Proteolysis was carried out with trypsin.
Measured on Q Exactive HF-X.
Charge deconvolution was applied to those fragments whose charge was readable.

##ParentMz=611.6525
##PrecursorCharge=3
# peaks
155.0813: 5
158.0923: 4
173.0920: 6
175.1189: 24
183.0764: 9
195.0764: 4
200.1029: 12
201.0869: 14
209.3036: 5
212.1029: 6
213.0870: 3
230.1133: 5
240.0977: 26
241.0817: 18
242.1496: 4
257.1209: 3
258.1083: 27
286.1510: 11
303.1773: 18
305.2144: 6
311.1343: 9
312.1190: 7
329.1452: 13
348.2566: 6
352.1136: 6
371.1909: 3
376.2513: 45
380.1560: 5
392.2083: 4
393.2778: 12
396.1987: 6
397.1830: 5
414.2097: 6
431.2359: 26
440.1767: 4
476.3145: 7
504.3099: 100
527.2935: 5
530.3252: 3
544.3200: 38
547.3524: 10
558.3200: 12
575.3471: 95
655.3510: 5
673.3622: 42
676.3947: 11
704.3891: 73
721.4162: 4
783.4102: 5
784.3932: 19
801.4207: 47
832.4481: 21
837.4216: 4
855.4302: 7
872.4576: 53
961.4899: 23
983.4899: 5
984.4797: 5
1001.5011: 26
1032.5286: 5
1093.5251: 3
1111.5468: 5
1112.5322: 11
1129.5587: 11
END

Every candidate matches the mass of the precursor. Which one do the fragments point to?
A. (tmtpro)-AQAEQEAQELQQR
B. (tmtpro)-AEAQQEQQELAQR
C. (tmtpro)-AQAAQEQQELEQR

Final answer: A, (tmtpro)-AQAEQEAQELQQR. Matching b and y ions: 16 for A, 9 for B and 5 for C.

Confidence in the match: secure, 99%
Peak labels: y1-NH3 158.0923, int AE-CO 173.0920, y1 175.1189, int AE-H2O 183.0764, int QA 200.1029, int AE 201.0869, int EQ-CO 230.1133, int EQ-H2O 240.0977, int LQ 242.1496, int EQ 258.1083, y2-NH3 286.1510, y2 303.1773, cleaved tag 305.2144, int QAE-H2O 311.1343, int QAE 329.1452, a1 348.2566, int QEL 371.1909, b1 376.2513, y6-H2O++ 392.2083, y3-NH3 414.2097, y3 431.2359, a2 476.3145, b2 504.3099, y4-NH3 527.2935, y4 544.3200, a3 547.3524, b3-NH3 558.3200, b3 575.3471, y5-H2O 655.3510, y5 673.3622, a4 676.3947, b4 704.3891, y6-H2O 783.4102, y6-NH3 784.3932, y6 801.4207, b5 832.4481, y7-NH3 855.4302, y7 872.4576, b6 961.4899, y8-H2O 983.4899, y8-NH3 984.4797, y8 1001.5011, b7 1032.5286, y9-H2O 1111.5468, y9-NH3 1112.5322, y9 1129.5587